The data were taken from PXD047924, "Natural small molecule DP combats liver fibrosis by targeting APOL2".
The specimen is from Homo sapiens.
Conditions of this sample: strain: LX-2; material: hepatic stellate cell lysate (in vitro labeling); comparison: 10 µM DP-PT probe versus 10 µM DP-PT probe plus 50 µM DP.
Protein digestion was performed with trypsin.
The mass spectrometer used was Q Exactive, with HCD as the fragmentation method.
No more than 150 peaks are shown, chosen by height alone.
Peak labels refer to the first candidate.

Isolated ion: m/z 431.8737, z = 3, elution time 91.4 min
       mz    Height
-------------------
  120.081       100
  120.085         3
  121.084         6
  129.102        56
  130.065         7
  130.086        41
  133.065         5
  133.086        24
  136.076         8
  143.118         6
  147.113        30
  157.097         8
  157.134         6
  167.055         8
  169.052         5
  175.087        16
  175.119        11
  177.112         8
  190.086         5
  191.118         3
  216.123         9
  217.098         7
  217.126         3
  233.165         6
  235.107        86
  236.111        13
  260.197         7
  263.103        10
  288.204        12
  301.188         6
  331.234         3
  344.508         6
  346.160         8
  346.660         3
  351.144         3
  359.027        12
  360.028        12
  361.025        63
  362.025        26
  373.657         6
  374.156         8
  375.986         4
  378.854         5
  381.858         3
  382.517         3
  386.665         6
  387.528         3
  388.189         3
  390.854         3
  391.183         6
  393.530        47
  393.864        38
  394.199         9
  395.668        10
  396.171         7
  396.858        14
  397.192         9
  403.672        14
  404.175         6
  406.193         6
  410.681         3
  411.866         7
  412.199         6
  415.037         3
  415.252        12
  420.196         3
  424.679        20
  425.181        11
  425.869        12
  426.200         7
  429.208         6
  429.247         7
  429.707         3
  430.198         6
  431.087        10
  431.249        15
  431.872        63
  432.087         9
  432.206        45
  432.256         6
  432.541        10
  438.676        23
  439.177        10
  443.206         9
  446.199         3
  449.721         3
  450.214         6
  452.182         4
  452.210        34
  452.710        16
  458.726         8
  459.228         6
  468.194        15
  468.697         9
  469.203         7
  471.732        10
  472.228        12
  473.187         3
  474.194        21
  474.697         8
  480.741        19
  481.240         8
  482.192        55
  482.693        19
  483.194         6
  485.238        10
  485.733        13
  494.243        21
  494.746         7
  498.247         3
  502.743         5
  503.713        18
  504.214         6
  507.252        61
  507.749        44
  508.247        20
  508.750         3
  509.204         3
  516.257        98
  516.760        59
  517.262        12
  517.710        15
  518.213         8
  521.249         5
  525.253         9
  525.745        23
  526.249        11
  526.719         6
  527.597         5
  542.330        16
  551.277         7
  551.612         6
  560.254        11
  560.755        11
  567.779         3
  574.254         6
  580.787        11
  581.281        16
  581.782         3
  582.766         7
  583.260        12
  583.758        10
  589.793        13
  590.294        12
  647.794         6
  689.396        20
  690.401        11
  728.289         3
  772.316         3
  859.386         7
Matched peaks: 120.081 = F immonium, 516.257 = y9 2+, 235.107 = a2, 431.872 = p 3+, 507.252 = y9-H2O 2+, 516.760 = y9 2+ isotope, 129.102 = y1-H2O, 393.530 = y10 3+, 432.206 = p 3+ isotope, 130.086 = y1-NH3, 393.864 = y10 3+ isotope, 147.113 = y1, 480.741 = y8 2+, 581.281 = y10-NH3 2+, 589.793 = y10 2+, 236.111 = a2 isotope, 590.294 = y10 2+ isotope, 472.228 = y8-NH3 2+, 425.869 = p-H2O 3+, 517.262 = y9 2+ 2nd isotope, 580.787 = y10-H2O 2+, 432.541 = p 3+ 2nd isotope, 263.103 = b2, 471.732 = y8-H2O 2+, 394.199 = y10 3+ 2nd isotope, 136.076 = Y immonium, 481.240 = y8 2+ isotope, 260.197 = y2, 426.200 = p-H2O 3+ isotope, 121.084 = F immonium isotope, 344.508 = y9 3+, 331.234 = y3, 581.782 = y10-NH3 2+ isotope
Interpretation: DFATVYVEAIK with a calcium ion in place of two protons (+37.947 Da) (unlocalised) (90%)
Protein's organism: Bos taurus